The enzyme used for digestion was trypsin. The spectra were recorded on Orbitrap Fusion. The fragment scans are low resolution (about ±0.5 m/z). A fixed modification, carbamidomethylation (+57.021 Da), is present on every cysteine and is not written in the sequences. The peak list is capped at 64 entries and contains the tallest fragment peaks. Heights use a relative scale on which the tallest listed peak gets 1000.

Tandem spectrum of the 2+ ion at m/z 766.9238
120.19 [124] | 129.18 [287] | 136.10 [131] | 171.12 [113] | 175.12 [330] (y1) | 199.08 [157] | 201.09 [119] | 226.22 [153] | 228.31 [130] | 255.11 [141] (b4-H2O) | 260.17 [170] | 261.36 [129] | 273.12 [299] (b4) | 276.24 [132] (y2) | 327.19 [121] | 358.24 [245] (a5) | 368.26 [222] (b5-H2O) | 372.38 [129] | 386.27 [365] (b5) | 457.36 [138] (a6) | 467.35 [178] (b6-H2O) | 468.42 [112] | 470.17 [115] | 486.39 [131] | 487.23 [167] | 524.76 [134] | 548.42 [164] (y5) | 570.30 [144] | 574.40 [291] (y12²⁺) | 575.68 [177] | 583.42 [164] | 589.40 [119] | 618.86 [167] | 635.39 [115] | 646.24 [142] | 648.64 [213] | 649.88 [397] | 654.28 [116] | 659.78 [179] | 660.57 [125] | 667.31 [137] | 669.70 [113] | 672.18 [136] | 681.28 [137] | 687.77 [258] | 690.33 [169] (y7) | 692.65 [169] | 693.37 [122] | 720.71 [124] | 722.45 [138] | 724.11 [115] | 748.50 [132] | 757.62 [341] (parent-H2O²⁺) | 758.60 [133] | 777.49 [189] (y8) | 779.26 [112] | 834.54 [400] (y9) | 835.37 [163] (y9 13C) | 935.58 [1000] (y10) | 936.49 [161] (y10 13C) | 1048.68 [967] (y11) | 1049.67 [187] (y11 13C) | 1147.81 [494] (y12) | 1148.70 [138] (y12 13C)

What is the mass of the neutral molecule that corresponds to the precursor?
It is 1531.833 Da, since (m/z − 1.00728) × 2 gives that value.

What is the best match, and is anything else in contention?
{"SAGGIVLTGSAAGKSTR": "99%"}

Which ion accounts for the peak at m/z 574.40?
m/z 574.40, ion y12²⁺, the last 12 residues (VLTGSAAGKSTR), charge 2+.

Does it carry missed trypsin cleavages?
Missed cleavage count: 1; located after K14.

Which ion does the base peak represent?
Ion: y10. m/z: 935.58. Corresponds to the last 10 residues (TGSAAGKSTR), charge 1+.

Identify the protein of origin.
Co-chaperonin GroES (groES, P25749), residues 21 to 37.